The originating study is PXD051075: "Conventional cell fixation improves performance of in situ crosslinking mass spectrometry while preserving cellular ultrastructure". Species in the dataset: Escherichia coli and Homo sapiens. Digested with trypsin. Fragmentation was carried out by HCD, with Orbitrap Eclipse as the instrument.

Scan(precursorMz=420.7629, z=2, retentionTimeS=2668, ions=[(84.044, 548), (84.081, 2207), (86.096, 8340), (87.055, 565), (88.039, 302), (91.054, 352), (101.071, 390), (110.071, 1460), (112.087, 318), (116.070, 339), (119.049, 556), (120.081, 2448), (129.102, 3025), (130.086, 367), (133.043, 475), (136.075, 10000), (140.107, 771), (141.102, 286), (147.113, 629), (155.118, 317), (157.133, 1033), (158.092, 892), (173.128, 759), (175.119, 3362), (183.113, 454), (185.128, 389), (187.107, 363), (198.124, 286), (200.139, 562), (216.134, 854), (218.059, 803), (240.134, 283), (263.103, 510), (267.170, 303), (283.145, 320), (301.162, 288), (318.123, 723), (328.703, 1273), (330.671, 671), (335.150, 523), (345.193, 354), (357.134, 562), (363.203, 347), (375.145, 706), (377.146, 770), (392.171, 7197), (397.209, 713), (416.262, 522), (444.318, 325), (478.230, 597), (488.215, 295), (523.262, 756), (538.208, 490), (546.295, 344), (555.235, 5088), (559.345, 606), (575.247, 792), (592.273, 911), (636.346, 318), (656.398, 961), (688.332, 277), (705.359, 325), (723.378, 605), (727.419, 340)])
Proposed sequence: LAPDK[Propionyl]LK
Confidence: 0.45
Other contenders: other, probability 0.55
Assignments: 86.096 imm(L/I) | 129.102 y1-H2O | 84.081 imm(K-NH3) | 328.703 y5++ | 157.133 a2 | 656.398 y5 | 397.209 b4 | 147.113 y1 | 559.345 y4 | 185.128 b2 | 130.086 y1-NH3 | 444.318 y3 | 88.039 imm(D)